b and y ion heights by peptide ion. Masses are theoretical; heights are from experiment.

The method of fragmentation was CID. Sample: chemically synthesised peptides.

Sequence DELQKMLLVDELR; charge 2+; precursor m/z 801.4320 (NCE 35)
245.077/6 "b2"|288.203/8 "y2"|
358.161/8 "b3"|373.181/2 "b6++"|
417.246/12 "y3"|429.258/2 "y7++"|
486.219/7 "b4"|486.265/7 "b8++"|
532.273/14 "y4"|558.826/5 "y9++"|
593.313/2 "b10++"|614.314/17 "b5"|
622.855/3 "y10++"|631.341/20 "y5"|
657.834/7 "b11++"|679.397/19 "y11++"|
714.376/12 "b12++"|743.919/100 "y12++"|
744.425/54 "y6"|745.355/29 "b6"|
857.509/31 "y7"|858.439/19 "b7"|
971.523/8 "b8"|988.550/45 "y8"|
1070.591/15 "b9"|1116.645/24 "y9"|
1185.618/7 "b10"|1244.703/5 "y10"|
1314.661/5 "b11"|1357.787/1 "y11"|
1427.745/7 "b12"|1486.830/1 "y12"

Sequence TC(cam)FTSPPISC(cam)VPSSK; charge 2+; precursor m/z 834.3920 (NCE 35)
234.145/1 "y2"|262.086/3 "b2"|
321.177/1 "y3"|409.154/6 "b3"|
418.230/19 "y4"|439.226/1 "y8++"|
510.202/4 "b4"|517.298/3 "y5"|
536.279/2 "y10++"|597.234/10 "b5"|
630.319/1 "y12++"|677.329/4 "y6"|
694.286/2 "b6"|703.853/6 "y13++"|
764.361/13 "y7"|783.868/1 "y14++"|
791.339/1 "b7"|877.445/1 "y8"|
904.423/8 "b8"|974.498/4 "y9"|
991.455/2 "b9"|1071.550/100 "y10"|
1151.486/2 "b10"|1158.582/15 "y11"|
1250.554/19 "b11"|1259.630/11 "y12"|
1347.607/1 "b12"|1406.698/10 "y13"|
1434.639/1 "b13"|1521.671/1 "b14"

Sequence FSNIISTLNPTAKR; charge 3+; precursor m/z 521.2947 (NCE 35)
175.119/1 "y1"|235.108/5 "b2"|
238.153/1 "y4++"|286.679/2 "y5++"|
303.214/1 "y2"|343.701/2 "y6++"|
349.151/6 "b3"|374.251/1 "y3"|
400.243/3 "y7++"|450.767/6 "y8++"|
462.235/13 "b4"|475.299/1 "y4"|
494.283/45 "y9++"|550.825/100 "y10++"|
572.352/4 "y5"|575.319/5 "b5"|
607.367/12 "y11++"|662.351/1 "b6"|
664.388/39 "y12++"|686.394/3 "y6"|
694.383/1 "b13++"|707.904/15 "y13++"|
763.398/1 "b7"|799.478/1 "y7"|
876.483/1 "b8"|900.526/1 "y8"|
987.558/1 "y9"|990.525/1 "b9"|
1100.642/1 "y10"|1213.726/1 "y11"

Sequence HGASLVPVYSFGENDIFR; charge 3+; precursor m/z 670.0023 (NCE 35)
195.088/1 "b2"|218.139/1 "y3++"|
266.125/1 "b3"|283.158/2 "b6++"|
322.187/4 "y2"|331.685/16 "b7++"|
332.674/1 "y5++"|353.157/1 "b4"|
381.219/6 "b8++"|397.196/1 "y6++"|
425.706/1 "y7++"|435.271/5 "y3"|
462.751/5 "b9++"|466.241/7 "b5"|
506.267/4 "b10++"|542.757/3 "y9++"|
550.298/3 "y4"|565.309/100 "b6"|
579.801/3 "b11++"|608.311/6 "b12++"|
624.288/9 "y10++"|662.362/5 "b7"|
664.341/6 "y5"|673.822/1 "y11++"|
722.349/19 "y12++"|761.430/38 "b8"|
771.883/2 "y13++"|793.384/5 "y6"|
843.910/1 "b16++"|850.405/30 "y7"|
871.941/1 "y15++"|907.460/1 "y16++"|
924.494/2 "b9"|935.970/1 "y17++"|
997.474/3 "y8"|1011.526/1 "b10"|
1084.506/3 "y9"|1158.594/1 "b11"|
1215.616/1 "b12"|1247.569/3 "y10"|
1344.658/1 "b13"|1346.638/1 "y11"|
1443.690/1 "y12"

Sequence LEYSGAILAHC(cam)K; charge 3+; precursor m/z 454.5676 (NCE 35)
147.113/1 "y1"|154.075/1 "y2++"|
243.134/19 "b2"|258.123/1 "y4++"|
307.143/2 "y2"|314.665/3 "y5++"|
371.207/1 "y6++"|406.197/2 "b3"|
435.237/20 "y8++"|444.202/4 "y3"|
478.753/11 "y9++"|493.229/1 "b4"|
515.240/5 "y4"|528.280/1 "b10++"|
550.251/6 "b5"|560.284/100 "y10++"|
608.295/2 "b11++"|621.288/1 "b6"|
624.806/34 "y11++"|628.324/3 "y5"|
734.372/2 "b7"|741.408/1 "y6"|
812.445/1 "y7"|847.456/1 "b8"|
869.466/1 "y8"|918.493/1 "b9"|
956.498/1 "y9"

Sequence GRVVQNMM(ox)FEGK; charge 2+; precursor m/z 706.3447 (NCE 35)
204.134/16 "y2"|214.130/3 "b2"|
313.198/6 "b3"|333.177/14 "y3"|
379.664/1 "y6++"|393.208/4 "b7++"|
412.267/21 "b4"|436.686/1 "y7++"|
466.726/5 "b8++"|480.245/36 "y4"|
500.715/2 "y8++"|540.260/40 "b9++"|
540.325/40 "b5"|550.249/1 "y9++"|
599.783/2 "y10++"|604.781/2 "b10++"|
627.281/19 "y5"|633.292/8 "b11++"|
654.368/26 "b6"|677.834/12 "y11++"|
758.321/17 "y6"|785.409/41 "b7"|
872.364/25 "y7"|932.444/54 "b8"|
1000.423/12 "y8"|1079.512/30 "b9"|
1099.491/8 "y9"|1198.559/9 "y10"|
1208.555/100 "b10"|1265.577/26 "b11"

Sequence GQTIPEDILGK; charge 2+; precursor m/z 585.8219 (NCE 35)
186.087/3 "b2"|204.134/1 "y2"|
273.168/1 "y5++"|287.135/6 "b3"|
317.218/2 "y3"|386.216/2 "y7++"|
400.219/18 "b4"|430.302/1 "y4"|
442.758/1 "y8++"|493.282/1 "y9++"|
497.272/1 "b5"|545.329/1 "y5"|
557.311/1 "y10++"|626.314/1 "b6"|
674.372/1 "y6"|741.341/1 "b7"|
771.425/100 "y7"|854.425/1 "b8"|
884.509/10 "y8"|967.509/4 "b9"|
985.556/17 "y9"|1024.531/1 "b10"

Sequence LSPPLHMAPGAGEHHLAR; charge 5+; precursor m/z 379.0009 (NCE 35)
166.105/1 "y4+++"|175.119/2 "y1"|
180.124/1 "y3++"|201.123/53 "b2"|
211.791/3 "y5+++"|246.156/2 "y2"|
248.653/3 "y4++"|273.812/19 "y7+++"|
297.491/12 "y8+++"|316.498/1 "y9+++"|
317.183/7 "y5++"|323.190/2 "b6++"|
348.849/56 "y10+++"|359.240/3 "y3"|
372.528/8 "y11+++"|381.704/1 "y6++"|
395.229/1 "b4"|410.215/46 "y7++"|
416.208/4 "y12+++"|445.733/100 "y8++"|
461.895/7 "y13+++"|474.244/16 "y9++"|
496.299/4 "y4"|499.590/3 "y14+++"|
501.265/22 "b10++"|508.313/1 "b5"|
511.586/3 "b15+++"|522.770/56 "y10++"|
536.784/4 "b11++"|549.280/1 "b16+++"|
558.289/5 "y11++"|564.291/1 "y16+++"|
565.295/1 "b12++"|593.302/2 "y17+++"|
623.809/1 "y12++"|633.358/1 "y5"|
645.372/6 "b6"|692.339/1 "y13++"|
698.346/1 "b14++"|766.875/1 "b15++"|
776.412/1 "b7"|797.407/1 "y15++"|
819.422/1 "y7"|847.449/1 "b8"|
889.449/1 "y17++"|890.459/1 "y8"|
1044.533/1 "y10"

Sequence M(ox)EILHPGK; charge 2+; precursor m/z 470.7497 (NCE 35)
147.113/4 "y1"|204.134/4 "y2"|
276.169/1 "y5++"|277.085/22 "b2"|
301.187/100 "y3"|320.660/1 "b5++"|
332.711/2 "y6++"|369.186/1 "b6++"|
390.169/46 "b3"|397.232/1 "y7++"|
503.253/10 "b4"|551.330/45 "y5"|
640.312/74 "b5"|664.414/38 "y6"|
737.365/2 "b6"|793.457/6 "y7"|
794.387/6 "b7"

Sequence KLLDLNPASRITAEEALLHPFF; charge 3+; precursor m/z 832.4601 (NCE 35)
242.186/1 "b2"|274.137/1 "y4++"|
292.194/1 "b5++"|313.155/2 "y2"|
330.679/1 "y5++"|349.216/1 "b6++"|
355.270/1 "b3"|387.221/1 "y6++"|
397.742/1 "b7++"|410.207/19 "y3"|
433.261/1 "b8++"|470.297/4 "b4"|
476.777/1 "b9++"|487.261/1 "y8++"|
547.266/4 "y4"|554.827/2 "b10++"|
583.381/2 "b5"|587.301/1 "y10++"|
611.369/3 "b11++"|660.350/4 "y5"|
661.893/3 "b12++"|694.366/1 "y12++"|
697.412/7 "b13++"|697.424/7 "b6"|
761.933/6 "b14++"|772.417/3 "y13++"|
773.434/5 "y6"|794.477/1 "b7"|
826.454/1 "b15++"|844.472/3 "y7"|
851.452/1 "y15++"|861.973/12 "b16++"|
865.514/2 "b8"|899.978/16 "y16++"|
918.515/22 "b17++"|952.546/2 "b9"|
956.999/12 "y17++"|973.514/3 "y8"|
975.057/40 "b18++"|1013.541/21 "y18++"|
1043.586/100 "b19++"|1071.055/13 "y19++"|
1102.557/3 "y9"|1108.647/2 "b10"|
1127.597/29 "y20++"|1165.647/3 "b21++"|
1173.594/3 "y10"|1184.139/23 "y21++"|
1221.731/1 "b11"|1274.642/2 "y11"|
1322.779/1 "b12"|1387.726/1 "y12"|
1393.816/1 "b13"|1522.859/1 "b14"|
1543.827/1 "y13"|1630.859/1 "y14"|
1651.901/1 "b15"|1722.938/1 "b16"|
1798.949/1 "y16"|1836.023/1 "b17"|
1912.992/1 "y17"|1949.107/1 "b18"